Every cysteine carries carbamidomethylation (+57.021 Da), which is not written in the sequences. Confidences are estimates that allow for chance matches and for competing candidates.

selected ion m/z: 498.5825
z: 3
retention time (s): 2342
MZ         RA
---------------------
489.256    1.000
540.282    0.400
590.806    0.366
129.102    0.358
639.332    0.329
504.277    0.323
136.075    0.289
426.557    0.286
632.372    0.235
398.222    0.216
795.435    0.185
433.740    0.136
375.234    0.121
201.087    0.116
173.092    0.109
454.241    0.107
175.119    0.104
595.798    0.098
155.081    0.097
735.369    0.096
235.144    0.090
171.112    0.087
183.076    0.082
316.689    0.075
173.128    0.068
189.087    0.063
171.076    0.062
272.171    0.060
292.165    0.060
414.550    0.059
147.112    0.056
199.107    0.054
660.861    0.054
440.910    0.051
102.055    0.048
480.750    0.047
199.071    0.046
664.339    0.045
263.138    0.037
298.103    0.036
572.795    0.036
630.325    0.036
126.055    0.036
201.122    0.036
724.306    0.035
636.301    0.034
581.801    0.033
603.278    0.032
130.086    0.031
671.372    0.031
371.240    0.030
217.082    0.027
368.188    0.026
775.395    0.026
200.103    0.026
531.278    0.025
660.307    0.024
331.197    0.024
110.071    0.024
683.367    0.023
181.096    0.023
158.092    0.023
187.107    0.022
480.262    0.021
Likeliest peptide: ESPTTASRPFSASR [probable]
PTMs: none
Formula: C62H100N20O23
Calculated monoisotopic mass: 1492.7270 Da
Precursor mass error: -0.9 ppm
Share of listed intensity explained: 29%
Bonds covered: 6 of 13
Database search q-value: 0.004
Neutral mass: 1492.726 Da
Termini: one end was not made by the enzyme
Residues the ladder does not order: E1-S2, T5-A6, S7-R8, P9-S13
Ion assignments:
540.282: y10++
590.806: y11++
639.332: y12++
426.557: y12+++
454.241: y8++
175.119: y1+
189.087: a2+
102.055: a1+
480.750: y9-H2O++
199.071: b2-H2O+
664.339: y6+
630.325: y12-H2O++
581.801: y11-H2O++
217.082: b2+
531.278: y10-H2O++
660.307: b13++
158.092: y1-NH3+

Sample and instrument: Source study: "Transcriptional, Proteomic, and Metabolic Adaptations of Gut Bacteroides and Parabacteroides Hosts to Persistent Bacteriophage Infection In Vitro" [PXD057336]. Proteins were cut into peptides with trypsin. Fragmentation by HCD; spectra measured on Orbitrap Exploris 480.